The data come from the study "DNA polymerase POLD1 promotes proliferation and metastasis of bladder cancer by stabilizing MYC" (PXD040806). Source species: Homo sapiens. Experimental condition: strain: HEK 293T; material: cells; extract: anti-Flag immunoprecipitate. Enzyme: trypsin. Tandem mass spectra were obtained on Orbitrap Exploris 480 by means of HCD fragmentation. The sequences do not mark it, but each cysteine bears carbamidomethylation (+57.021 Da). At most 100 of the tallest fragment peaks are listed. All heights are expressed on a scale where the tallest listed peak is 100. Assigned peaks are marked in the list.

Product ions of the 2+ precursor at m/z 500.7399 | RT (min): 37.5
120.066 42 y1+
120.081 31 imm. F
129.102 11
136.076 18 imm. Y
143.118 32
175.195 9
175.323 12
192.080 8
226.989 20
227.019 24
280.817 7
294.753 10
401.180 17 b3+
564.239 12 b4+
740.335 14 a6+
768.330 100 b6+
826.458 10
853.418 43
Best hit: REDYFGIT (very high, 98%)
Elemental formula: C45H65N11O15 | Theoretical neutral mass: 999.4662 Da | Intensity explained: 56% | Source protein: U4/U6 small nuclear ribonucleoprotein Prp3 (PRPF3, O43395) | Residues: 408-415 | Species: Homo sapiens